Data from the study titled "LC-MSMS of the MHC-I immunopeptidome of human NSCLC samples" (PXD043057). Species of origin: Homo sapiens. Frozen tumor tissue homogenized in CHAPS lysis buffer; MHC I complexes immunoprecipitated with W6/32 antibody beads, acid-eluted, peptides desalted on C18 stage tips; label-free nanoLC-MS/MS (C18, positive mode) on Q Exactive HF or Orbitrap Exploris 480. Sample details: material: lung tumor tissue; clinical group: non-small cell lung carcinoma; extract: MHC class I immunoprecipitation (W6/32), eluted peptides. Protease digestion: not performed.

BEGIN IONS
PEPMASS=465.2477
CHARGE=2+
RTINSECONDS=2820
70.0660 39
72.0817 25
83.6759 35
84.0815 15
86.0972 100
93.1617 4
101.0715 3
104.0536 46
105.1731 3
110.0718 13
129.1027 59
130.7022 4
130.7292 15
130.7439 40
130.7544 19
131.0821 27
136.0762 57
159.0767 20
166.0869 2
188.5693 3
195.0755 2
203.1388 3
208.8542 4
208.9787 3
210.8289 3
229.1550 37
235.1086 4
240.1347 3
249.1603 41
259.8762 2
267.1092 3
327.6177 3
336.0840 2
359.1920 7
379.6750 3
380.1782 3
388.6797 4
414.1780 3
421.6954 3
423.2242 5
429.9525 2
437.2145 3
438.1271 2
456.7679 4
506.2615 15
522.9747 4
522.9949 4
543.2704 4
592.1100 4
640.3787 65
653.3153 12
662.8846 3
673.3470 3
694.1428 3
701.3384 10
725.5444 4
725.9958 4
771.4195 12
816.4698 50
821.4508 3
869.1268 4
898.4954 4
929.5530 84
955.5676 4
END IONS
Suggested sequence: SAMPRGTPL
Confidence: fair
Lower-ranked matches: none in contention
Measured neutral mass: 928.481 Da
Peak annotations: y2 +PL (229.16), y6 (640.38), y7 +M (771.42), b2 +SA (159.08), b5 +MPR (543.27), b7 +GT (701.34), a2 (131.08), a7 (673.35), imm(P) (70.07), imm(L/I) (86.10), imm(M) (104.05)